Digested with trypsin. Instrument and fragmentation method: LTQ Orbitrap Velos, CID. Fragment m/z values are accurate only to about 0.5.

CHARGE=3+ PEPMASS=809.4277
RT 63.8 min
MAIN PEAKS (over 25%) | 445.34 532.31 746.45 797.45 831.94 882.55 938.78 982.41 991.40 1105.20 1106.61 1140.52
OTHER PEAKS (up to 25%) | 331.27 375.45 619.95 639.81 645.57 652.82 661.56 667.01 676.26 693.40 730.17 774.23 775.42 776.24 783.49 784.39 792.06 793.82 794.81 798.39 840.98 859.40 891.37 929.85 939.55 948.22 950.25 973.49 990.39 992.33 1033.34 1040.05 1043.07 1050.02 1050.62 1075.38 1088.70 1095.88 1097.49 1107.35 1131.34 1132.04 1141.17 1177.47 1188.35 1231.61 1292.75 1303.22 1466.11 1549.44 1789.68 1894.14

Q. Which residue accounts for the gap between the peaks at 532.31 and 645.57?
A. For a gap of 113.26, the match is leucine or isoleucine (L/I), with residue mass 113.08.

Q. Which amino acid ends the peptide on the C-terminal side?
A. That is lysine (K).

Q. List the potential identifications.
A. TISGATGSVSDVIYDTITLSNIAK (confidence 99%)

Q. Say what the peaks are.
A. y3 = 331.27, y4 = 445.34, y5 = 532.31, y11++ = 619.95, y6 = 645.57, y7 = 746.45, b9 = 774.23, y14++ = 783.49, b16++ = 784.39, b17-H2O++ = 831.94, b17++ = 840.98, y8 = 859.40, b18-H2O++ = 882.55, b18++ = 891.37, b19++ = 948.22, b20-H2O++ = 982.41, y19-H2O++ or y19-NH3++ = 990.39, b20++ = 991.40, b12 or y10 = 1075.38, y22-H2O++ = 1097.49, b22++ = 1105.20, y22++ = 1106.61, b23-H2O++ or b23-NH3++ = 1132.04, b23++ = 1140.52

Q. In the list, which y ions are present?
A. y3, y4, y5, y6, y7, y8, y11, y14 and y22.